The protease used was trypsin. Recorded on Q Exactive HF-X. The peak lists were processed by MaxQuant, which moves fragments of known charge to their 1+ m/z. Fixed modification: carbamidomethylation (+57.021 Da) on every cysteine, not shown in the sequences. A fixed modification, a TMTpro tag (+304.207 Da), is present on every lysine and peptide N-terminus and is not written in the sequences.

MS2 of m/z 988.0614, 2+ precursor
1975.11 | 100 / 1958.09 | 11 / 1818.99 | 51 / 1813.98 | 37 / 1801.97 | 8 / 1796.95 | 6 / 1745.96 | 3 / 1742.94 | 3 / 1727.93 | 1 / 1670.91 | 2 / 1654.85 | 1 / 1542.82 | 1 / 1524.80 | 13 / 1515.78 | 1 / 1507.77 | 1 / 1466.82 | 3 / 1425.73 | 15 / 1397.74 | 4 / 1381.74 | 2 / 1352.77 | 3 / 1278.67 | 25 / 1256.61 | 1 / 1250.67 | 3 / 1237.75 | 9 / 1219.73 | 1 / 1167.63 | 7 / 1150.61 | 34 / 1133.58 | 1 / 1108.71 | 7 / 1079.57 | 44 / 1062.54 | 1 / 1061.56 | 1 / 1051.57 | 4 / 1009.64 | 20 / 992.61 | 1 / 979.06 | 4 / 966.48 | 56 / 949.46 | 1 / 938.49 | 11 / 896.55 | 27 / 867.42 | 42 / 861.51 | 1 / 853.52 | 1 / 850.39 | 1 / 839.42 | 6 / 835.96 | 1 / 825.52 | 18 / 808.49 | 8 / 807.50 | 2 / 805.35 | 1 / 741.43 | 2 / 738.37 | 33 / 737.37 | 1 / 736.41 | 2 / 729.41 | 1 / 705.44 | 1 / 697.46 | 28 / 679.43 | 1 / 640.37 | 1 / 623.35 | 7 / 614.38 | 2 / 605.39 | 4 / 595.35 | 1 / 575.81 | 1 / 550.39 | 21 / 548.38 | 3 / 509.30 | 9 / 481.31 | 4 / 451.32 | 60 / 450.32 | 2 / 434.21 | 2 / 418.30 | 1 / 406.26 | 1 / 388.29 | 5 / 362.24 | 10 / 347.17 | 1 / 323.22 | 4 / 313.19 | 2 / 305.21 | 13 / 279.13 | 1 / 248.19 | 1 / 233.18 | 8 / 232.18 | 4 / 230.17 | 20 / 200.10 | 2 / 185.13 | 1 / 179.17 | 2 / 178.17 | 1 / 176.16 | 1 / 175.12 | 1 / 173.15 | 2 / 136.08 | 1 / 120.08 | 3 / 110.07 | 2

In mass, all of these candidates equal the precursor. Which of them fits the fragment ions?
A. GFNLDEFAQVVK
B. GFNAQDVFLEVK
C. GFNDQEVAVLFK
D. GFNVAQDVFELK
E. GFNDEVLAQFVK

The peptide is GFNDEVLAQFVK (E).

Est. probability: 99%
Annotation: 451.32 y1 +K, 550.39 y2 +V, 697.46 y3 +F, 825.52 y4 +Q, 896.55 y5 +A, 1009.64 y6 +L, 1108.71 y7 +V, 1237.75 y8 +E, 1352.77 y9 +D, 1466.82 y10 +N, 362.24 b1 +G, 509.30 b2 +F, 623.35 b3 +N, 738.37 b4 +D, 867.42 b5 +E, 966.48 b6 +V, 1079.57 b7 +L, 1150.61 b8 +A, 1278.67 b9 +Q, 1425.73 b10 +F, 1524.80 b11 +V, 807.50 y4-H2O, 808.49 y4-NH3, 992.61 y6-NH3, 1219.73 y8-H2O, 850.39 b5-NH3, 949.46 b6-NH3, 1061.56 b7-H2O, 1062.54 b7-NH3, 1133.58 b8-NH3, 1507.77 b11-NH3, 481.31 a2, 595.35 a3, 839.42 a5, 938.49 a6, 1051.57 a7, 1250.67 a9, 1397.74 a10, 979.06 prec-H2O++, 1975.11 prec, 185.13 LA internal, 200.10 AQ internal, 313.19 LAQ internal, 347.17 AQF internal, 120.08 F immonium, 305.21 cleaved tag